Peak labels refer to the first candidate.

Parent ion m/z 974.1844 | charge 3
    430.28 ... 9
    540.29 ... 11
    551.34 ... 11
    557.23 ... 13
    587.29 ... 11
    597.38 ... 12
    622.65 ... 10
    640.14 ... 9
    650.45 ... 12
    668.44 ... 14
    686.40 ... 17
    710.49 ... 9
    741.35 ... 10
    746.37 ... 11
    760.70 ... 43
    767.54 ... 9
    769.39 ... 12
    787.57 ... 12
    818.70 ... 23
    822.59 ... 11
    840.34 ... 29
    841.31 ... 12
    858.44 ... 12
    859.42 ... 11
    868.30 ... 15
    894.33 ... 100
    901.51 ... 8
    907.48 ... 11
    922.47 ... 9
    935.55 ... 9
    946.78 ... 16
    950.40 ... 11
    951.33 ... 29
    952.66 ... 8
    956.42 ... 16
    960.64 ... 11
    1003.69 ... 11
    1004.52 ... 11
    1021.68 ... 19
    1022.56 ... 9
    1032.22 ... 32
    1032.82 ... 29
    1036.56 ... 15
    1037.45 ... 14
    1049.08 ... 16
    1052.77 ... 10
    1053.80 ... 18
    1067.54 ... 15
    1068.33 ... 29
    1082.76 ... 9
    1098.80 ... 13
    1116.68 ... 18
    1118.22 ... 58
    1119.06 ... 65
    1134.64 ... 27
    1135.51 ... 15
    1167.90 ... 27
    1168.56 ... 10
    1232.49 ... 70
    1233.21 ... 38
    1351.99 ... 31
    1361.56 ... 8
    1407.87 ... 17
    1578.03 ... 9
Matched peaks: y9 at 1098.80, y13(2+) at 760.70, y16(2+) at 894.33, y17(2+) at 950.40, y18(2+) at 1032.22, y19(2+) at 1067.54, y20(2+) at 1118.22, y21(2+) at 1167.90, y22(2+) at 1232.49, b6 at 587.29, b7 at 686.40, b8 at 787.57, b9 at 858.44, b10 at 1021.68, b11 at 1134.64, y25-18(2+) at 1351.99, b7-18 at 668.44, b8-18 at 769.39, b11-18 at 1116.68, b10 iso1 at 1022.56, b11 iso1 at 1135.51
Candidate: LSSGIEVTAYIPGIGHNLQEHSMVLVR (0.90)
Formula: C129H210N36O39S; Calculated mass: 2919.5277 Da; Mass error: +1.3 ppm; Backbone bonds with an ion: 9 of 26; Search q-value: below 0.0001; Source protein: Small ribosomal subunit protein uS12 (rpsL, A0A9X5LUR3); Protein's organism: Cutibacterium granulosum; Precursor neutral mass: 2919.531 Da

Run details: Taxonomy: Cutibacterium granulosum DSM 20700. The peptides come from proteins digested with trypsin. Tandem mass spectra were obtained on Orbitrap Fusion Lumos by means of CID fragmentation. Expect fragment mass errors of up to 0.5 m/z.